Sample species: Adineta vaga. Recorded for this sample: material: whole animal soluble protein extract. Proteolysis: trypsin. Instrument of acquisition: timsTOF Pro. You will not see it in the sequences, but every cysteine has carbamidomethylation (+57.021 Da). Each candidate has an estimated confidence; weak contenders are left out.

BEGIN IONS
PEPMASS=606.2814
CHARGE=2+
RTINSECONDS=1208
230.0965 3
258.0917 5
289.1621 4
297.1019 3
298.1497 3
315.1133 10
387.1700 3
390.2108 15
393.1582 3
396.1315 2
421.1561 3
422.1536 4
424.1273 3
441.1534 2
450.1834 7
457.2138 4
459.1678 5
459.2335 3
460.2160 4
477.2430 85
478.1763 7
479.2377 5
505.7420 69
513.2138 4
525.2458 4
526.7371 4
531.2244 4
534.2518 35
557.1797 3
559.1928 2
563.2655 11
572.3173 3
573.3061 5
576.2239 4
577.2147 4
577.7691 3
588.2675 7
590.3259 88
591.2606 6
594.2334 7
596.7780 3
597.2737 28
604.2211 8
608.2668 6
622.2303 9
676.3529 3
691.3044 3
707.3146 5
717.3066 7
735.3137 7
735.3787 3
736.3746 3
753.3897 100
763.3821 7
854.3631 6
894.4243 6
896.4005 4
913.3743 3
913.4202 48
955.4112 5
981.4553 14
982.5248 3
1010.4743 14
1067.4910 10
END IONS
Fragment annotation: 230.0965 = int PC-CO; 258.0917 = int PC; 289.1621 = y2; 315.1133 = int GPC; 390.2108 = y3; 421.1561 = int PCY; 441.1534 = b5-H2O; 457.2138 = y7^2+; 459.1678 = b5; 459.2335 = y4-H2O; 460.2160 = y4-NH3; 477.2430 = y4; 478.1763 = int GPCY; 505.7420 = y8^2+; 525.2458 = y9-H2O^2+; 534.2518 = y9^2+; 572.3173 = y5-H2O; 573.3061 = y5-NH3; 577.7691 = y10^2+; 590.3259 = y5; 594.2334 = a6; 597.2737 = precursor-H2O^2+; 604.2211 = b6-H2O; 622.2303 = b6; 707.3146 = a7; 717.3066 = b7-H2O; 735.3137 = b7; 735.3787 = y6-H2O; 753.3897 = y6; 896.4005 = y7-NH3; 913.4202 = y7; 1010.4743 = y8; 1067.4910 = y9
Top candidate: GSGPCYLSTNR (prob. 0.99)
Mods: only the fixed ones | Elemental formula: C49H78N16O18S | Calculated monoisotopic mass: 1210.5401 Da | Bond coverage: 9 of 10 | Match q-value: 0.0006 | Order taken from the database: N10-R11